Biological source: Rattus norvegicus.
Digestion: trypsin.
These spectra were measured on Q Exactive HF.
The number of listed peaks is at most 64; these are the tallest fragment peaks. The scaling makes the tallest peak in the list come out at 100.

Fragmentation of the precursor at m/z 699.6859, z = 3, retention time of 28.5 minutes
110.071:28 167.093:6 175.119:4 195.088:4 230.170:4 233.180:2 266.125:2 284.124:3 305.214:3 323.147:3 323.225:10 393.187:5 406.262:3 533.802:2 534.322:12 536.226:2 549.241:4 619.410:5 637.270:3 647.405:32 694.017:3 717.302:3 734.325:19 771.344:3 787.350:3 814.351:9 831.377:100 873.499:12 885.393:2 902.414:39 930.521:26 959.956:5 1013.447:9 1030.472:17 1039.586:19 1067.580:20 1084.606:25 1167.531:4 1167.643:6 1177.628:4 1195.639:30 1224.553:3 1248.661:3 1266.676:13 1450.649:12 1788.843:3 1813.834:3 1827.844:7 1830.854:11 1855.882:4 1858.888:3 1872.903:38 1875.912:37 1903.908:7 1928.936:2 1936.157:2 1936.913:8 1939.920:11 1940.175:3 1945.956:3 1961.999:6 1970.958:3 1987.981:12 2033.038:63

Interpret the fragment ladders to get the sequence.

Precursor: m/z 699.6859; charge: 3+; neutral mass: 2096.036 Da.

Series: y; read from: C-terminus; start: water plus a proton (19.018):
y1 175.119: +156.101 = R
y? 536.226: +361.107 = an unresolved gap
y? 637.270: +101.044 = T
y? 734.325: +97.055 = P
y? 831.377: +97.052 = P
y? 902.414: +71.037 = A
y? 1030.472: +128.058 = Q
y? 1167.531: +137.059 = H
y? 1224.553: +57.022 = G
y? 1450.649: +226.096 = maybe E + P; order not shown
How far from the last y ion to MH+? 646.39 = maybe R + W, after taking off the terminal +304.21; order not shown

The b series goes from the N-terminus, and its starting value is a proton (1.007):
b1 406.262: +405.255 = T with the terminal +304.21
b2 534.322: +128.060 = Q
b3 647.405: +113.083 = L/I
b5 873.499: +226.094 = maybe E + P; order not shown
b6 930.521: +57.022 = G
b7 1067.580: +137.059 = H
b8 1195.639: +128.059 = Q
b9 1266.676: +71.037 = A

These singly charged ions give only part of the sequence: (+304.21)-TQL[gap 226.094]GHQAPPT[gap 361.107]R. L = Leu or Ile.

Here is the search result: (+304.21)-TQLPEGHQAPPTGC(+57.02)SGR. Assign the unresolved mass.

PE accounts for the 226.094 gap (calc. 226.095).
GC(+57.02)SG accounts for the 361.107 gap (calc. 361.106).
The whole peptide comes to 2096.039 Da, against 2096.036 measured.

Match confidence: 99%
Peaks accounted for: 175.119 -> y1+, 536.226 -> y5+, 637.270 -> y6+, 734.325 -> y7+, 831.377 -> y8+, 902.414 -> y9+, 1030.472 -> y10+, 1167.531 -> y11+, 1224.553 -> y12+, 1450.649 -> y14+, 406.262 -> b1+, 534.322 -> b2+, 647.405 -> b3+, 873.499 -> b5+, 930.521 -> b6+, 1067.580 -> b7+, 1195.639 -> b8+, 1266.676 -> b9+, 717.302 -> y7-NH3+, 814.351 -> y8-NH3+, 885.393 -> y9-NH3+, 1013.447 -> y10-NH3+, 1177.628 -> b8-H2O+, 1248.661 -> b9-H2O+, 619.410 -> a3+, 1039.586 -> a7+, 1167.643 -> a8+, 694.017 -> parent-NH3+++, 167.093 -> int. GH-CO, 195.088 -> int. GH, 266.125 -> int. HQ, 284.124 -> int. PEG, 323.147 -> int. GHQ, 549.241 -> int. PEGHQ, 110.071 -> imm. H, 305.214 -> whole tag